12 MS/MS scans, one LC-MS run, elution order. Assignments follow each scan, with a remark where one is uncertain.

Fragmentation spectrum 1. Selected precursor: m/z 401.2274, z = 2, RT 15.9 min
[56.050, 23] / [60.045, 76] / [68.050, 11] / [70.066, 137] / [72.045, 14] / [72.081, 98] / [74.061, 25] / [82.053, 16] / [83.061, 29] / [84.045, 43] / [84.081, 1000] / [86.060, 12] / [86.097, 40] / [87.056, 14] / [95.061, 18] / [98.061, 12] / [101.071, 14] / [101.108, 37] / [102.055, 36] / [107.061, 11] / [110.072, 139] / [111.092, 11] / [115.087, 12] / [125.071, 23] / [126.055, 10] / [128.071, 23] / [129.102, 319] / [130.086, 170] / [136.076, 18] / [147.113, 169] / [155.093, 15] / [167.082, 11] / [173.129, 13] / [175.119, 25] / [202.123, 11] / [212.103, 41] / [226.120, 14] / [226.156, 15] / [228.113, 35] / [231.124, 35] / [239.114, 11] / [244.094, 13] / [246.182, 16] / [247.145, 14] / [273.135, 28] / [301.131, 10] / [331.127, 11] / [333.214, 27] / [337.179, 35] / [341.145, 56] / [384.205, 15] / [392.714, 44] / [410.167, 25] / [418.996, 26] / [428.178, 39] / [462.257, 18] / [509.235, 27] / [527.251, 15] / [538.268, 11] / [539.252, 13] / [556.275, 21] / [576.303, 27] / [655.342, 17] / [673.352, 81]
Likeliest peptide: KPNESVK
Conf.: 99%
Theoretical neutral mass: 800.4392 Da; Stretches of unproven order: none
What each peak is: y1 +K 147.113; y2 +V 246.182; y3 +S 333.214; y4 +E 462.257; y5 +N 576.303; y6 +P 673.352; y6^2 337.179; b2 +KP 226.156; b5 +NES 556.275; b6 +V 655.342; y1-18 129.102; y1-17 130.086; b4-18^2 226.120; b5-18 538.268; b5-17 539.252; a1 101.108; p-17^2 392.714; NES internal 331.127; PNE internal 341.145; PNES internal 428.178; PNESV internal 527.251; Imm-S 60.045; Imm-P 70.066; Imm-V 72.081; Imm-E-18 84.045; Imm-K-17 84.081; Imm-N 87.056; Imm-E 102.055

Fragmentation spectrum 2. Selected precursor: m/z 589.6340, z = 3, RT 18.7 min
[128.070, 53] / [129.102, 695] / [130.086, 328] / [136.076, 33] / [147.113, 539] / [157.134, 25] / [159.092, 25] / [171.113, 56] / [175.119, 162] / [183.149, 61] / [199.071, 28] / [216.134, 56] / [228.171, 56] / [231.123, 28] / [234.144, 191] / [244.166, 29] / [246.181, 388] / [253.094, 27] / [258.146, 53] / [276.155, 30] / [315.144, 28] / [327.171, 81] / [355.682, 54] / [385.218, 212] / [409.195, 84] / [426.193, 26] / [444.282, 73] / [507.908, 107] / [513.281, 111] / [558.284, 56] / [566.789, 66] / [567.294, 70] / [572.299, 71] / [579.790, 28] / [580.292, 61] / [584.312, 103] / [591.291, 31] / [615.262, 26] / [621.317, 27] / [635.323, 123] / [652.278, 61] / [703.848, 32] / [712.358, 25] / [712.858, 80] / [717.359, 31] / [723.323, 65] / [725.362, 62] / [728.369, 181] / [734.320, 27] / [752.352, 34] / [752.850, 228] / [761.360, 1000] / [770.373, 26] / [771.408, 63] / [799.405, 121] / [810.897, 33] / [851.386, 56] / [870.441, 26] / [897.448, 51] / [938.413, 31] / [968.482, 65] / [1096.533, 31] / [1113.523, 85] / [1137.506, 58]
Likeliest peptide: RIDQASGAAQDRHDVK
Conf.: 99%
Theoretical neutral mass: 1765.8820 Da; Stretches of unproven order: R1-D3, Q10-D11
What each peak is: y1 +K 147.113; y2 +V 246.181; y7 897.448; y8 +A 968.482; y10 +GA 1096.533; b3 +RID 385.218; b4 +Q 513.281; b5 +A 584.312; b7 +SG 728.369; b8 +A 799.405; b9 +A 870.441; b11 +QD 1113.523; b12^2 +R 635.323; b13^2 +H 703.848; b14^2 +D 761.360; b15^2 +V 810.897; y1-18 129.102; y1-17 130.086; y2-18 228.171; b5-17 567.294; b6-18^2 327.171; b7-18^2 355.682; b14-18^2 752.352; b14-17^2 752.850; a8 771.408; HD internal 253.094; DRH internal 409.195

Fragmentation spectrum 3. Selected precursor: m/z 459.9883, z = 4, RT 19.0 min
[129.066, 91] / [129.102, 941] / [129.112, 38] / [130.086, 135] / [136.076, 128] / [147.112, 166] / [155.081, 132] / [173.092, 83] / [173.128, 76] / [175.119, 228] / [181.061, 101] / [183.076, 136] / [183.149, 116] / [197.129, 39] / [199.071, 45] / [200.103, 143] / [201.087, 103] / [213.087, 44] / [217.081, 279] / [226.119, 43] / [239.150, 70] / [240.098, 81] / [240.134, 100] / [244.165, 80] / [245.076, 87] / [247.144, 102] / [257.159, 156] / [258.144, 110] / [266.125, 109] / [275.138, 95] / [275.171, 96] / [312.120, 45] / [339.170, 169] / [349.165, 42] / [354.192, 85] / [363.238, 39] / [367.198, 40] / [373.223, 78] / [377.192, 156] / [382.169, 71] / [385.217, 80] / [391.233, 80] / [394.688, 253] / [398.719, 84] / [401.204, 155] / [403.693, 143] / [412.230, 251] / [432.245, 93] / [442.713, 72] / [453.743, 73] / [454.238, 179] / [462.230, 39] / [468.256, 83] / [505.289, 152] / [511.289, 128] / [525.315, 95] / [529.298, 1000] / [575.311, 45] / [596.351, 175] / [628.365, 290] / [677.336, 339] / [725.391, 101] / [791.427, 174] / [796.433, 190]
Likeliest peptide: KQQTNNQAQAEALHQK
Conf.: 99%
Theoretical neutral mass: 1835.9238 Da; Stretches of unproven order: K1-Q2, T4-Q9
What each peak is: y1 +K 147.112; y2 +Q 275.171; y3 +H 412.230; y4 +L 525.315; y5 +A 596.351; y6 +E 725.391; y7 +A 796.433; y7^2 398.719; b2 +KQ 257.159; b3 +Q 385.217; y1-18 129.102; y1-17 130.086; y2-17 258.144; y6-18^2 354.192; y8-18^2 453.743; y8-17^2 454.238; b2-18 239.150; b2-17 240.134; b4-18 468.256; b6-17^2 349.165
Further peaks fit a co-eluting peptide: KYVPPSTK/2 at m/z 460.27, with b3 391.233; y4 432.245; y5 529.298; y6 628.365; y7 791.427

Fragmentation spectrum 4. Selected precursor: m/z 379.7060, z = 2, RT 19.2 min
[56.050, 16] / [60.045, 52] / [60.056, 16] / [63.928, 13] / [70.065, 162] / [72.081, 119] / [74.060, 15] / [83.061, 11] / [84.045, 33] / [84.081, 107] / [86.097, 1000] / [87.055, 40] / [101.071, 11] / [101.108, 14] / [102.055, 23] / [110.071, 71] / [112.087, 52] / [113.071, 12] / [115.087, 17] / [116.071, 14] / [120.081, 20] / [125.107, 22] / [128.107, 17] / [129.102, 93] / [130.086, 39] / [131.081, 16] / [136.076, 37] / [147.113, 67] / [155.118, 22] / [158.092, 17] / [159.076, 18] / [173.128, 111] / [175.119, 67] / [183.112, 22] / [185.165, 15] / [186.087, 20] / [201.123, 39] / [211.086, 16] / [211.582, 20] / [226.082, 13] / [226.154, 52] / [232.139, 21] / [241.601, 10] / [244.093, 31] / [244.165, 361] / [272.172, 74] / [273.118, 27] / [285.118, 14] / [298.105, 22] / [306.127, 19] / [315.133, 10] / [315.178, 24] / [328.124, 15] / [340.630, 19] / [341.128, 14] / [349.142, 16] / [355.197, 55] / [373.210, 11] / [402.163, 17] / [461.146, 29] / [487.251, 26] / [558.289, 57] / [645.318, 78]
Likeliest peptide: LSANEPK
Conf.: 99%
Theoretical neutral mass: 757.3970 Da; Stretches of unproven order: none
What each peak is: y1 +K 147.113; y2 +P 244.165; y3 +E 373.210; y4 +N 487.251; y5 +A 558.289; y6 +S 645.318; b2 +LS 201.123; y1-18 129.102; y1-17 130.086; y2-18 226.154; y3-18 355.197; b2-18 183.112; a2 173.128; SA-28 internal 131.081; AN-28 internal 158.092; SA internal 159.076; AN internal 186.087; NE-18 internal 226.082; NE internal 244.093; SAN internal 273.118; SANE internal 402.163; Imm-S 60.045; Imm-P 70.065; Imm-E-18 84.045; Imm-K-17 84.081; Imm-L/I 86.097; Imm-N 87.055; Imm-K 101.108; Imm-E 102.055

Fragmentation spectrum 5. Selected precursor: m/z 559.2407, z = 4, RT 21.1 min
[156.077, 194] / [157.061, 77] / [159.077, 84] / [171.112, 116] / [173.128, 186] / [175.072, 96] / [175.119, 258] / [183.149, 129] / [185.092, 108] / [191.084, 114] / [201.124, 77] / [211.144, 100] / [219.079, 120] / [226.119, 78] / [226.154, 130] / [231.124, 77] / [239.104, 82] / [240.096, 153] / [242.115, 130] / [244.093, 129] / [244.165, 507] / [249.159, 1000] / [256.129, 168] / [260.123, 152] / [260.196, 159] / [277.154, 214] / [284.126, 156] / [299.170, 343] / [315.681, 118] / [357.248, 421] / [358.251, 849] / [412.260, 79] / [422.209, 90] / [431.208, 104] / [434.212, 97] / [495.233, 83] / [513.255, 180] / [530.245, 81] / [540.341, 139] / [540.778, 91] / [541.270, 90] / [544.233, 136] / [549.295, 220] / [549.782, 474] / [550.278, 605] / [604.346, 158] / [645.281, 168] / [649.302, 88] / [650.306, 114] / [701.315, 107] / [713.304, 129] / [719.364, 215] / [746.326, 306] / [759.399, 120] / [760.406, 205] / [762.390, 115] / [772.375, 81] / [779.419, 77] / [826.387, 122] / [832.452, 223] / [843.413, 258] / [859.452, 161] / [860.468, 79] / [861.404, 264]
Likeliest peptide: SSSMMSPTTTM(ox)NTPNHHNSR
Conf.: 55%
Other possibilities: SSSMM(ox)SPTTTMNTPNHHNSR, probability 20%; SSSM(ox)MSPTTTMNTPNHHNSR, probability 10%
What each peak is (best match): y1 +R 175.119; y4 +HNS 513.255; y5 +H 650.306; y7 +PN 861.404; y7^2 431.208; y12^2 713.304; b2 +SS 175.072; y4-18 495.233; y7-18^2 422.209; y9-17^2 530.245; b2-18 157.061; b3-18 244.093

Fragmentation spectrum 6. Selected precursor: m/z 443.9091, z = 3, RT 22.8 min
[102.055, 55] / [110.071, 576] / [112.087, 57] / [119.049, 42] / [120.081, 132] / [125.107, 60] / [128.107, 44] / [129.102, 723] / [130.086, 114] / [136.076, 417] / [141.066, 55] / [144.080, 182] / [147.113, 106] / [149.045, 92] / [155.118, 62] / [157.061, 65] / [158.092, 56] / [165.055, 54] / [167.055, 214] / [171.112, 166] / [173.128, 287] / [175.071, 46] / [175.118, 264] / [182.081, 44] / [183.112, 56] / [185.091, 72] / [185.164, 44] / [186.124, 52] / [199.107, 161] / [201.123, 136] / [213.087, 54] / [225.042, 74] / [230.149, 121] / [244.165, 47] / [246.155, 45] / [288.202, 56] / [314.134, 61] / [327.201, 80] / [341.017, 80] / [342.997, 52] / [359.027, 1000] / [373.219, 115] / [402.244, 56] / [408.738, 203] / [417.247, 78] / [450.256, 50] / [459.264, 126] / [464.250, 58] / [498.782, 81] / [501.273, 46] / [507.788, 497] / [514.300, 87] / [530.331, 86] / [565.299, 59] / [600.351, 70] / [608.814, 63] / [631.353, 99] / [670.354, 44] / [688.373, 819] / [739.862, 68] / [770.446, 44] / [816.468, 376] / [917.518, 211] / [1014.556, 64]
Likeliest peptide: LSDPTKGTQNLR
Conf.: 99%
Theoretical neutral mass: 1328.7048 Da; Stretches of unproven order: T8-Q9
What each peak is: y1 +R 175.118; y2 +L 288.202; y3 +N 402.244; y5 +TQ 631.353; y6 +G 688.373; y7 +K 816.468; y7^2 408.738; y8 +T 917.518; y8^2 459.264; y9 +P 1014.556; y9^2 507.788; y10^2 +D 565.299; y11^2 +S 608.814; b2 +LS 201.123; y1-17 158.092; y6-18 670.354; y8-18^2 450.256; y9-18^2 498.782; b2-18 183.112; a2 173.128; DPT internal 314.134; PTK internal 327.201; Imm-R-17 112.087

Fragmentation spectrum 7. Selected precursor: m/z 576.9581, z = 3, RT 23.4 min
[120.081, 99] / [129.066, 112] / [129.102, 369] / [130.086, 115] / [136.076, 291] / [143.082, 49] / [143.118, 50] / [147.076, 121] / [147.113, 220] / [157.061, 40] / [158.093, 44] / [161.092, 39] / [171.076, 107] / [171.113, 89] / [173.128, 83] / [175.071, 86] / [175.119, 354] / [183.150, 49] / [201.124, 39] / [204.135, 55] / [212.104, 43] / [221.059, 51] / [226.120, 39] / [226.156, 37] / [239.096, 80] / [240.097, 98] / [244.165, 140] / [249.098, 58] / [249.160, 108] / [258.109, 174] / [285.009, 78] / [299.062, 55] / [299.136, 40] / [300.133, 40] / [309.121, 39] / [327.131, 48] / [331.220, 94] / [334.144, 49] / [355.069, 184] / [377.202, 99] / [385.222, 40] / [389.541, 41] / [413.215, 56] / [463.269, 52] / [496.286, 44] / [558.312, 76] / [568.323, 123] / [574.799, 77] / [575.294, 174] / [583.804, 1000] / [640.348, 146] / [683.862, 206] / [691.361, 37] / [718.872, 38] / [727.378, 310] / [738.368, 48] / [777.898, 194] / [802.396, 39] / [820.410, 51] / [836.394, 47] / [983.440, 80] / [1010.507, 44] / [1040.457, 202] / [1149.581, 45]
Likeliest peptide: SSTSSIPSNLASHERR
Conf.: 90%
Theoretical neutral mass: 1727.8551 Da; Stretches of unproven order: P7-E14
What each peak is: y1 +R 175.119; y2 +R 331.220; y10^2 583.804; y11^2 +I 640.348; y12^2 +S 683.862; y13^2 +S 727.378; y14^2 +T 777.898; b2 +SS 175.071; y1-17 158.093; y6-17 738.368; y10-17 1149.581; y10-18^2 574.799; y10-17^2 575.294; b2-18 157.061; b3-18 258.109; a2 147.076; SI-28 internal 173.128; SI internal 201.124; PSN internal 299.136

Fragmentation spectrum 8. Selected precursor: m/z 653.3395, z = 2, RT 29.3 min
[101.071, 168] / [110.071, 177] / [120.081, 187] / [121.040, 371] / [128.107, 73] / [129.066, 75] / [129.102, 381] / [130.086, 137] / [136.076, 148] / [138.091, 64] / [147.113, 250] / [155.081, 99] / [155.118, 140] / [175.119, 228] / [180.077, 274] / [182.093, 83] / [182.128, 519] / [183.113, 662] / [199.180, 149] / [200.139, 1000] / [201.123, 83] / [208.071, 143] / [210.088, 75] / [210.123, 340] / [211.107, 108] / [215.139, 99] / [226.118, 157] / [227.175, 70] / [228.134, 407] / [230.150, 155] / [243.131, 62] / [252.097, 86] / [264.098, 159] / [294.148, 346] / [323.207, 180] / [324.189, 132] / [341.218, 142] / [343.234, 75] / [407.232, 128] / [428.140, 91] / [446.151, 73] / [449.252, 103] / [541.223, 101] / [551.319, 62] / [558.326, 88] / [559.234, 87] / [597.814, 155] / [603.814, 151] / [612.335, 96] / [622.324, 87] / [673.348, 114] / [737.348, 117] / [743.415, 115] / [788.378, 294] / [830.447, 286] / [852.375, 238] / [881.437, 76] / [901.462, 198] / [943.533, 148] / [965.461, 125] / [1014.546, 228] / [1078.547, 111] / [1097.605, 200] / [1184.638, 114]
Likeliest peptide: QVLLDDNTLM(ox)K
Conf.: 99%
Theoretical neutral mass: 1304.6646 Da; Stretches of unproven order: Q1-V2, N7-T8
What each peak is: y1 +K 147.113; y2 +M(ox) 294.148; y3 +L 407.232; y5 +NT 622.324; y6 +D 737.348; y7 +D 852.375; y8 +L 965.461; y9 +L 1078.547; b2 +QV 228.134; b3 +L 341.218; y1-18 129.102; y1-17 130.086; y2-64 230.150; y3-64 343.234; y5-64 558.326; y6-64 673.348; y7-64 788.378; y8-64 901.462; y9-64 1014.546; b2-18 210.123; b2-17 211.107; b3-18 323.207; b3-17 324.189; b5-18 551.319; b8-18 881.437; a1 101.071; a2 200.139; DDNT internal 446.151

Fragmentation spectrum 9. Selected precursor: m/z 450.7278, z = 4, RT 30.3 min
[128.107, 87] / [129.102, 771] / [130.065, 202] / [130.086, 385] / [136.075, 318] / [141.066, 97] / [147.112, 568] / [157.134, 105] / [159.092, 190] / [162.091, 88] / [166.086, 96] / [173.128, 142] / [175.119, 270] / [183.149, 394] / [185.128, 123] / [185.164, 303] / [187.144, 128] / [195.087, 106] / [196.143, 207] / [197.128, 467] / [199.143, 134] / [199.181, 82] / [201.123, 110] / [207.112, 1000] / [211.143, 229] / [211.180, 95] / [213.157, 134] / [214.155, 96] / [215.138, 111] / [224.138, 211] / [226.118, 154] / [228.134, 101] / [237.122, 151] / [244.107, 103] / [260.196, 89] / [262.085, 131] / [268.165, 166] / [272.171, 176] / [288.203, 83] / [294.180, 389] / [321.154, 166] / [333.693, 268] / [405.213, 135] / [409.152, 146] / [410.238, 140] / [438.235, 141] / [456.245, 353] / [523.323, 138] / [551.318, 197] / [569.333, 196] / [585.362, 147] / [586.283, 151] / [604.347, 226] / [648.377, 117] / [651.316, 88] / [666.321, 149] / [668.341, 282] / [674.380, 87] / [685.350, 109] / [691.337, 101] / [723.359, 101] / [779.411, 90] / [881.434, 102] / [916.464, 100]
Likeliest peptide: QLISGM(ox)THHLGWEFK
Conf.: 90%
Theoretical neutral mass: 1798.8825 Da; Stretches of unproven order: Q1-H8, G11-E13
What each peak is: y1 +K 147.112; y2 +F 294.180; y5 +GWE 666.321; y6 +L 779.411; y7 +H 916.464; y1-18 129.102; y1-17 130.086; y3-18 405.213; b2-18 224.138; a2 214.155; Imm-W 159.092

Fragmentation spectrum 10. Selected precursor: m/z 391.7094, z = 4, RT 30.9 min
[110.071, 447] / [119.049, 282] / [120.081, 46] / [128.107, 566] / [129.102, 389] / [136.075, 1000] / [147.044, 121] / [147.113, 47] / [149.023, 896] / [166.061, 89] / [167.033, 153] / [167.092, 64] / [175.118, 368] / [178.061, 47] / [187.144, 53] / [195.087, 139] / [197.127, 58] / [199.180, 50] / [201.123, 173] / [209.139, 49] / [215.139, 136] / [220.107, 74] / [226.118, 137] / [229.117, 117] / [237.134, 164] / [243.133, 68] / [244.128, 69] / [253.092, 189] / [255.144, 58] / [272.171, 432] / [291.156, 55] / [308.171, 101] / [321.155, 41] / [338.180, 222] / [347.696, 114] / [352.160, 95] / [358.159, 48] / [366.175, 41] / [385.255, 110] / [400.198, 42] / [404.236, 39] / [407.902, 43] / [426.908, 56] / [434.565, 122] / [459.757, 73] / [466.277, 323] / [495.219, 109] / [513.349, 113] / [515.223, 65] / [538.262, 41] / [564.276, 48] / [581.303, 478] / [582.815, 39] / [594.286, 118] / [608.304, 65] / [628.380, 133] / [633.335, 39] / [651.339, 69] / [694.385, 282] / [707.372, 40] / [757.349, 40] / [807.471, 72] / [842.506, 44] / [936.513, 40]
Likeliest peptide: YVHDLEILDKYR
Conf.: 99%
Theoretical neutral mass: 1562.8093 Da; Stretches of unproven order: Y1-V2
What each peak is: y1 +R 175.118; y2 +Y 338.180; y3 +K 466.277; y4 +D 581.303; y4^2 291.156; y5 +L 694.385; y5^2 347.696; y6 +I 807.471; y6^2 404.236; y7 +E 936.513; y9^2 +DL 582.815; y10^2 +H 651.339; y10^3 434.565; b3 +YVH 400.198; b4 +D 515.223; b6 +LE 757.349; y2-17 321.155; y4-17 564.276; y7-18^2 459.757; DL-28 internal 201.123; VH-28 internal 209.139; LE-28 internal 215.139; DL internal 229.117; VH internal 237.134; LE internal 243.133; DK internal 244.128; HD internal 253.092; VHD internal 352.160; DLE internal 358.159; HDL internal 366.175; HDLE internal 495.219; Imm-H 110.071; Imm-Y 136.075

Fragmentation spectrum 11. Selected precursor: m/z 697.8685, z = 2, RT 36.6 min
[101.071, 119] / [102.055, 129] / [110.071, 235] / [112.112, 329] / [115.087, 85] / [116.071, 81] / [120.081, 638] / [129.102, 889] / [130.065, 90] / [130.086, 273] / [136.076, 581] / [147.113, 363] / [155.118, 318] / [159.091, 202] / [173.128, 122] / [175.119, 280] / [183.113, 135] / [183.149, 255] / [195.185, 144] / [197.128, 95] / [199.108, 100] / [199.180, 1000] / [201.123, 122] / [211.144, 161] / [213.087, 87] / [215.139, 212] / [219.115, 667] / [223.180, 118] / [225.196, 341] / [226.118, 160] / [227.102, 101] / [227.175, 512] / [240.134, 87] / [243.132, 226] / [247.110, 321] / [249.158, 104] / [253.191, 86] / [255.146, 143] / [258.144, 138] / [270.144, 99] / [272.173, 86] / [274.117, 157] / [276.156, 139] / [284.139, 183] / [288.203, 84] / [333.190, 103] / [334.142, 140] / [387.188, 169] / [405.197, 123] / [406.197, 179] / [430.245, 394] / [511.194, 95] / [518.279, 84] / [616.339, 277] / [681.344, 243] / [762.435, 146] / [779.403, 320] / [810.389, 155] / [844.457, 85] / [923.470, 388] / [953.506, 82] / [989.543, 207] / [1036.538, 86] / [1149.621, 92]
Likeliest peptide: M(ox)VSWLGFKPWK
Conf.: 99%
Theoretical neutral mass: 1393.7217 Da; Stretches of unproven order: M1-V2, W4-L5, G6-K8
What each peak is: y1 +K 147.113; y2 +W 333.190; y3 +P 430.245; y6 +GFK 762.435; b2 +M(ox)V 247.110; b3 +S 334.142; y1-18 129.102; y1-17 130.086; b2-64 183.113; b3-64 270.144; a2 219.115; Imm-F 120.081; Imm-W 159.091

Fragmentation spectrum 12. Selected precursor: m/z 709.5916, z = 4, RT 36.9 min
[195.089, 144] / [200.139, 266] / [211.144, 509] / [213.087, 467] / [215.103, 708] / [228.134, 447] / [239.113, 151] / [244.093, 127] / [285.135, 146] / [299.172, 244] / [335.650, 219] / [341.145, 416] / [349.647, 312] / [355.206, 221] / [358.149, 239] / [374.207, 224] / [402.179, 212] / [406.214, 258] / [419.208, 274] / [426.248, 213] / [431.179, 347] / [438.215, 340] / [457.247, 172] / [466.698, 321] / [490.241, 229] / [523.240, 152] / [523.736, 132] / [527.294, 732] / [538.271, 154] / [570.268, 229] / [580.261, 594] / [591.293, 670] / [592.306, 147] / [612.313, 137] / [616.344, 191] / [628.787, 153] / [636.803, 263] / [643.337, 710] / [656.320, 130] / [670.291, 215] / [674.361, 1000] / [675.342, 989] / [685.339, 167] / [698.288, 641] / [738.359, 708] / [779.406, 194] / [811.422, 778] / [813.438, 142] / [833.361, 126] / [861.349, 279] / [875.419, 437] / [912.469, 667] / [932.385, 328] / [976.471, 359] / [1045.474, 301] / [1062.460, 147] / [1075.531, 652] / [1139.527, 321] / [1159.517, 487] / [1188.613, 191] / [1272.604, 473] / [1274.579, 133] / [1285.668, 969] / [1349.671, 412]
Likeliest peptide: VDPDQYGHYALNLPIYTHFTAPM(ox)R
Conf.: 90%
Theoretical neutral mass: 2834.3486 Da; Stretches of unproven order: V1-D2, P3-L13, P14-I15, P22-R24
What each peak is: y3 +PM(ox)R 419.208; y4 +A 490.241; y5 +T 591.293; y6 +F 738.359; y7 +H 875.419; y7^2 438.215; y8 +T 976.471; y9 +Y 1139.527; y9^2 570.268; y11 +PI 1349.671; y11^2 675.342; b2 +VD 215.103; y3-64 355.206; y3-17 402.179; y4-64 426.248; y5-64 527.294; y6-64 674.361; y7-64 811.422; y7-64^2 406.214; y8-64 912.469; y9-64 1075.531; y9-64^2 538.271; y10-64 1188.613; y11-64 1285.668; y11-64^2 643.337; ALN internal 299.172; PDQ internal 341.145; YGH internal 358.149; PIY internal 374.207; PIYTH internal 612.313; PDQYGH internal 698.288

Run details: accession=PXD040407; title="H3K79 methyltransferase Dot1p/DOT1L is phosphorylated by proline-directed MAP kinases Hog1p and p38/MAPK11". Sample source (organism): Saccharomyces cerevisiae. The study maps sites on the H3K79 methyltransferase Dot1p that are phosphorylated by the MAP kinase Hog1p, using in vitro kinase assays with dead-kinase controls (Hog1p-K52R, Hog1p-D144A) to rule out co-purified kinases. This entry holds one run: Dot1p purified from a yeast hog1 slt2 double-knockout strain. Sample conditions: material: purified Dot1p protein (gel band). The protein sample was treated with trypsin for digestion. Acquisition was done on Q Exactive HF.